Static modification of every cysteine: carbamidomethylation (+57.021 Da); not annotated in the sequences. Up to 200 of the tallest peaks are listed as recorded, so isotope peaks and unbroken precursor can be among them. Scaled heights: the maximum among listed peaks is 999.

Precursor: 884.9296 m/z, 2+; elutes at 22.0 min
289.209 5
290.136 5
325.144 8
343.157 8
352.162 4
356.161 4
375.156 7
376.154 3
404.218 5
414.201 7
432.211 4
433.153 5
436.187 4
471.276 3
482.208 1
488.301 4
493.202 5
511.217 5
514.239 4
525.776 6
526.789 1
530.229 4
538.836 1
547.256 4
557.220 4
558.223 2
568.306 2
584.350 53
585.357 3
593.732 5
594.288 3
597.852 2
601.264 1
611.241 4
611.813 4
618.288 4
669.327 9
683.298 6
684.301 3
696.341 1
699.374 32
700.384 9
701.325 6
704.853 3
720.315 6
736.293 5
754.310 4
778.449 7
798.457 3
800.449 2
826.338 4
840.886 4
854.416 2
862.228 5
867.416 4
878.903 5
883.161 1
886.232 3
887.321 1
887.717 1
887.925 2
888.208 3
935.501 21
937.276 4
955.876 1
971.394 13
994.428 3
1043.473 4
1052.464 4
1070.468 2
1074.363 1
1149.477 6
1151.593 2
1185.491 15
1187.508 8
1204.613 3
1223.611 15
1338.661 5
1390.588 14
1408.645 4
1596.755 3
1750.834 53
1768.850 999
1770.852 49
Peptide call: ATSTADATDHVDPAQLR
Match confidence: probable
Elemental formula: C72H117N23O29 | Calculated mass: 1767.8388 Da | Precursor error: +3.3 ppm | Matched intensity: 13% | Backbone bonds with an ion: 10 of 16 | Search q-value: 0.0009 | Precursor neutral mass: 1767.845 Da | Residues whose order the peaks leave open: A1-T2, S3-T4, P13-R17
Assigned peaks: 584.350 y5, 699.374 y6, 935.501 y8, 1185.491 b12, 971.394 b10, 700.384 y6 iso1, 669.327 y12(2+), 343.157 b4-H2O, 414.201 b5-H2O, 525.776 y9(2+), 1052.464 b11-H2O, 611.813 y11(2+), 432.211 b5, 840.886 y16-NH3(2+), 1596.755 y15, 1204.613 y11-H2O, 798.457 y7, 704.853 y13(2+), 585.357 y5 iso1, 1151.593 y10, 1070.468 b11

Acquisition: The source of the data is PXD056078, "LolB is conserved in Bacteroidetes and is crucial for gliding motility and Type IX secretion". Source species: Flavobacterium johnsoniae. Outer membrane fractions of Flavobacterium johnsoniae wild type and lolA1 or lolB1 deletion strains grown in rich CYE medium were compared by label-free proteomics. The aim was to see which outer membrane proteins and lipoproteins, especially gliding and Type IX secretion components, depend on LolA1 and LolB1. The protease here was trypsin. Mass spectrometer used: timsTOF Pro.